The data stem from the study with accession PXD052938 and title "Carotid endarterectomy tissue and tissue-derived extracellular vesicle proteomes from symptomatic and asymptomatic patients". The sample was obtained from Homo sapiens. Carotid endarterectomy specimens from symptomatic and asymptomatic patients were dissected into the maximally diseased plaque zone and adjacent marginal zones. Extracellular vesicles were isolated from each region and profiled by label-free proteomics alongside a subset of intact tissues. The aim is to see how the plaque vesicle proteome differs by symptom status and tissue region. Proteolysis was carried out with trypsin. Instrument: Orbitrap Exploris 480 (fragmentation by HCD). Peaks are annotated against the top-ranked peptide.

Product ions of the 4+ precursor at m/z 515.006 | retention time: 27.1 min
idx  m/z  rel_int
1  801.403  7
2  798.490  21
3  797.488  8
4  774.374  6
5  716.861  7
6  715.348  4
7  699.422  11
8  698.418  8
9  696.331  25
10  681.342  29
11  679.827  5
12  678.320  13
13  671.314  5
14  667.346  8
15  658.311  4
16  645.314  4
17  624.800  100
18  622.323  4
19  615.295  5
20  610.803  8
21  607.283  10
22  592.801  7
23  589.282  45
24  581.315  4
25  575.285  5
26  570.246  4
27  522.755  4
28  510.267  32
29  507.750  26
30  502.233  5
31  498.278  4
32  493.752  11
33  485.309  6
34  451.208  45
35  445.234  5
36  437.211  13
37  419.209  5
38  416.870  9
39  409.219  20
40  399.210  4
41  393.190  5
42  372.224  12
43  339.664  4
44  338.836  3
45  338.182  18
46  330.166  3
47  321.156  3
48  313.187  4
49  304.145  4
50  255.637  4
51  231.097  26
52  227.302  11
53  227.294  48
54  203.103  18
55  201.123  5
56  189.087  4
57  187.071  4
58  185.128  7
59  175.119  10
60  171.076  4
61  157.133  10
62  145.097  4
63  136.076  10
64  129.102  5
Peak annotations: 175.119 y1, 338.182 y2, 409.219 y3, 510.267 y4, 255.637 y4 2+, 696.331 y6, 570.246 b4, 451.208 b7 2+, 507.750 b8 2+, 338.836 b8 3+, 589.282 b9 2+, 393.190 b9 3+, 624.800 b10 2+, 416.870 b10 3+, 681.342 b11 2+, 716.861 b12 2+, 774.374 b13 2+, 321.156 y2-NH3, 607.283 y5-H2O, 304.145 y5-H2O 2+, 678.320 y6-H2O, 339.664 y6-H2O 2+, 203.103 b3-H2O 2+, 157.133 int. AI-CO, 185.128 int. AI, 187.071 int. AD, 136.076 imm(Y)
Potential peptides:
- RHEM(+15.99)PPHIYAIADTAYR (99%)
Formula: C91H137N27O26S | Calculated monoisotopic mass: 2055.9949 Da | Intensity explained: 61% | Backbone bonds with an ion: 11 of 16 | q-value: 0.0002 | Organism: Homo sapiens | Order not fixed by the main ion series: R1-M4, P5-H7
Probable co-eluting peptide: TEVNVLPGAK [z=2] - 231.097 b2, 330.166 b3, 372.224 y4, 485.309 y5, 698.418 y7, 797.488 y8